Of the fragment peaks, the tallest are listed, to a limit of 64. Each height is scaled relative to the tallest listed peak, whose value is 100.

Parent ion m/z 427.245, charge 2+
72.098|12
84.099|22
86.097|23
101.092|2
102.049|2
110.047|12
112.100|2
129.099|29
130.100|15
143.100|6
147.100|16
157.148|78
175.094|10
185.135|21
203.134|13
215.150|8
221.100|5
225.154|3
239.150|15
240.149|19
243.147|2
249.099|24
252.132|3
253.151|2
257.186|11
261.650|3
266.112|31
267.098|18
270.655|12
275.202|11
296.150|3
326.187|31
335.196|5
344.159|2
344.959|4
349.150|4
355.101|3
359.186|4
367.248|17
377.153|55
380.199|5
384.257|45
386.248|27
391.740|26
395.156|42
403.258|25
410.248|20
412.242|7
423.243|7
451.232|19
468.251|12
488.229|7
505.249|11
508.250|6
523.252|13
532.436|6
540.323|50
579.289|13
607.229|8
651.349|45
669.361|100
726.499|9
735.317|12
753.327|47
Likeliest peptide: ALEHQKK, strong
Share of listed intensity explained: 26%
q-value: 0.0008
From protein: Programmed cell death protein 10 (PDCD10, Q9BUL8)
Residues: 159-165
Precursor neutral mass: 852.475 Da
Order not shown by the fragments: A1-L2
Peaks accounted for:
72.098|12 (?)
84.099|22 (?)
86.097|23 (Imm-L/I)
101.092|2 (?)
102.049|2 (?)
110.047|12 (?)
112.100|2 (?)
129.099|29 (?)
130.100|15 (?)
143.100|6 (?)
147.100|16 (?)
157.148|78 (?)
175.094|10 (?)
185.135|21 (?)
203.134|13 (?)
215.150|8 (?)
221.100|5 (?)
225.154|3 (?)
239.150|15 (?)
240.149|19 (?)
243.147|2 (?)
249.099|24 (?)
252.132|3 (?)
253.151|2 (?)
257.186|11 (?)
261.650|3 (?)
266.112|31 (?)
267.098|18 (?)
270.655|12 (?)
275.202|11 (?)
296.150|3 (?)
326.187|31 (y5-H2O²⁺)
335.196|5 (?)
344.159|2 (?)
344.959|4 (?)
349.150|4 (?)
355.101|3 (?)
359.186|4 (?)
367.248|17 (?)
377.153|55 (?)
380.199|5 (?)
384.257|45 (?)
386.248|27 (?)
391.740|26 (?)
395.156|42 (?)
403.258|25 (?)
410.248|20 (?)
412.242|7 (?)
423.243|7 (?)
451.232|19 (b4)
468.251|12 (?)
488.229|7 (?)
505.249|11 (?)
508.250|6 (internal LEHQ)
523.252|13 (?)
532.436|6 (?)
540.323|50 (y4)
579.289|13 (b5)
607.229|8 (?)
651.349|45 (y5-H2O)
669.361|100 (y5)
726.499|9 (?)
735.317|12 (?)
753.327|47 (?)

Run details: Material from Homo sapiens was analysed. Sample conditions: material: skin tissue, formalin-fixed paraffin-embedded, laser-capture microdissected; clinical group: cutaneous squamous cell carcinoma tumor. Protease used: trypsin. The experiment used LTQ Orbitrap as its mass spectrometer.